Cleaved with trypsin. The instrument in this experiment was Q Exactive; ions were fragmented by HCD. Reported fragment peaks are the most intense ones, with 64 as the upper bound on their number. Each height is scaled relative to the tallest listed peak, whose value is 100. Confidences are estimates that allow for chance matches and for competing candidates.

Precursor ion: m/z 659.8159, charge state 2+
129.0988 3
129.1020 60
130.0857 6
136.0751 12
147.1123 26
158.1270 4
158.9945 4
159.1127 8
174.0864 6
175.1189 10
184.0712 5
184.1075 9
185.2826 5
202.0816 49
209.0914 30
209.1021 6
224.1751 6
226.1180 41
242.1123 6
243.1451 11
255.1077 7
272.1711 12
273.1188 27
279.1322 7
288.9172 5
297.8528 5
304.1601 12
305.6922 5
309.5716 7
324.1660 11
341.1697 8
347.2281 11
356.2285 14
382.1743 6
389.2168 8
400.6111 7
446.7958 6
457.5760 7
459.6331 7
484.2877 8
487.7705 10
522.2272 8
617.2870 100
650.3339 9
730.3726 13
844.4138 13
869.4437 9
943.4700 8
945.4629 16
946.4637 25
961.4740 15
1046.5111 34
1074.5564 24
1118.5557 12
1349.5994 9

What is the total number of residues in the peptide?
12 residues in total.

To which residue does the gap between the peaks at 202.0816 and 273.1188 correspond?
The difference is 71.0372, which corresponds to alanine (A), residue mass 71.0371.

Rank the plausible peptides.
NSATTNLPSEER (confidence 0.99)

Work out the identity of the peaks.
y5+ = 617.2870, b2+ = 202.0816, y9+ = 1046.5111, b3+ = 273.1188, y8+ = 945.4629, y7+ = 844.4138, y6+ = 730.3726, y2+ = 304.1601, y1+ = 175.1189, b3-H2O+ = 255.1077, a2+ = 174.0864, b2-H2O+ = 184.0712

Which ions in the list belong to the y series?
y1, y2, y5, y6, y7, y8 and y9.

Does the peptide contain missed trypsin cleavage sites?
No site was missed.